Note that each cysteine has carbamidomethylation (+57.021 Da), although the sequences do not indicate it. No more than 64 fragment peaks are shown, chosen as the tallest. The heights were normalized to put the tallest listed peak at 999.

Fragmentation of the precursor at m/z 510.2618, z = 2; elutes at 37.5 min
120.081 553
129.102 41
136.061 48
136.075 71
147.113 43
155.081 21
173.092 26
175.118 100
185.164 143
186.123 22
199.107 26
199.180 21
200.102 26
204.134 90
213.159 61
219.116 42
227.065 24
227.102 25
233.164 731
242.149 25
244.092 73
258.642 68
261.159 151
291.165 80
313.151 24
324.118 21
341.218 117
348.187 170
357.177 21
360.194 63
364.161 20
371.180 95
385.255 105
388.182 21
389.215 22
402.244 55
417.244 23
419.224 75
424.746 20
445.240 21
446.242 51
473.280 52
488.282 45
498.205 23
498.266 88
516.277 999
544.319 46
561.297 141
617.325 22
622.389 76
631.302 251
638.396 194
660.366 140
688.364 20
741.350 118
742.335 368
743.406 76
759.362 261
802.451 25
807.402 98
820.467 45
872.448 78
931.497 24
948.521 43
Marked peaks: 120.08 [imm(F)], 129.10 [y1-18], 147.11 [y1], 186.12 [y2-18], 204.13 [y2], 233.16 [a2], 242.15 [int(LQ)], 244.09 [int(QD)], 258.64 [y6^2+], 261.16 [b2], 291.17 [y3], 313.15 [int(PAGS)], 348.19 [y4], 357.18 [int(LQD)], 371.18 [y8-18^2+], 389.22 [b3], 419.22 [y5], 498.27 [y6-18], 516.28 [y6], 631.30 [y7], 741.35 [y8-18], 742.34 [y8-17], 759.36 [y8], 872.45 [y9]
Proposed sequence: FLQDPAGSGK
P(correct): 99%
Modifications: none
Elemental formula: C45H70N12O15
Theoretical neutral mass: 1018.5084 Da
Precursor error: +0.7 ppm
Bond coverage: 9 of 9
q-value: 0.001
Protein: Cadherin-related family member 3 (CDHR3, Q6ZTQ4)
Protein positions: 397-406
Organism: Homo sapiens
Measured neutral mass: 1018.509 Da
Residues whose order the peaks leave open: none

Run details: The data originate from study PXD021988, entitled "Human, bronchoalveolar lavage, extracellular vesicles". Source species: Homo sapiens. Recorded for this sample: material: bronchoalveolar lavage fluid; extract: large extracellular vesicles; clinical group: lung cancer. Proteins were cut into peptides with trypsin. Data were collected on Orbitrap Fusion Lumos.